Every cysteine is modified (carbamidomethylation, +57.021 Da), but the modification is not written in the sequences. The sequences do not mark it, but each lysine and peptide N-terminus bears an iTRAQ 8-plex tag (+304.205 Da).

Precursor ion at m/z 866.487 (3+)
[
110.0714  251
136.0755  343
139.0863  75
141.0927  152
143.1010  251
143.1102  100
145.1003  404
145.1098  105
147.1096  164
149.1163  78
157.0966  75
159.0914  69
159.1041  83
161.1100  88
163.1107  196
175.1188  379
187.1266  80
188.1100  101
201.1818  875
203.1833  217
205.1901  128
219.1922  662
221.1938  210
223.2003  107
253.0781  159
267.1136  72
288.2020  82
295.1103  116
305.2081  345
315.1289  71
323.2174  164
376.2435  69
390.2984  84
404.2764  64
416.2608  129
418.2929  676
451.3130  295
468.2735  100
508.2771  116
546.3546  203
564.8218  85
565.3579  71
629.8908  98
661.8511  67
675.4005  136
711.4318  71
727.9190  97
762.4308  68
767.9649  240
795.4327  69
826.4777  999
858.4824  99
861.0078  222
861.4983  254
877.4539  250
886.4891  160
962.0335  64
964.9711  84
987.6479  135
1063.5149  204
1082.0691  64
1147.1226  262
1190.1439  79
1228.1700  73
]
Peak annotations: 175.1188 = y1 +R; 288.2020 = y2 +I; 416.2608 = y3 +Q; 826.4777 = y7; 629.8908 = y8^2 +K; 711.4318 = y9^2 +Y; 767.9649 = y10^2 +L; 861.0078 = y12^2 +AD; 962.0335 = y14^2 +SN[+0.9840]; 418.2929 = b1 +L; 546.3546 = b2 +Q; 675.4005 = b3 +E; 762.4308 = b4 +S; 877.4539 = b5 +N[+0.9840]; 1063.5149 = b7 +AD; 886.4891 = b10^2 +LYK; 1082.0691 = y16-NH3^2; 1147.1226 = b15-NH3^2; 390.2984 = a1; 136.0755 = immonium Y
First choice: LQESN[+0.9840]ADLYKPALEQIR, firm
Mods: deamidation on N5 | Calculated mass: 2596.4322 Da | Bond coverage: 12 of 16 | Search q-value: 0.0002 | From protein: 26S proteasome non-ATPase regulatory subunit 2 (C7M84_001761, A0A3R7N7T1) | Residues: 46-62 | Neutral mass: 2596.439 Da | Residues whose order the peaks leave open: A6-D7, P11-E14

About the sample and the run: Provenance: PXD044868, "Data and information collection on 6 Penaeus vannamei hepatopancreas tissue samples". Species of origin: Penaeus vannamei. Conditions of this sample: material: hepatopancreas; treatment: white spot syndrome virus infection; time: 12 h post infection. Peptides were generated by digestion with trypsin. Spectra were acquired on Q Exactive HF.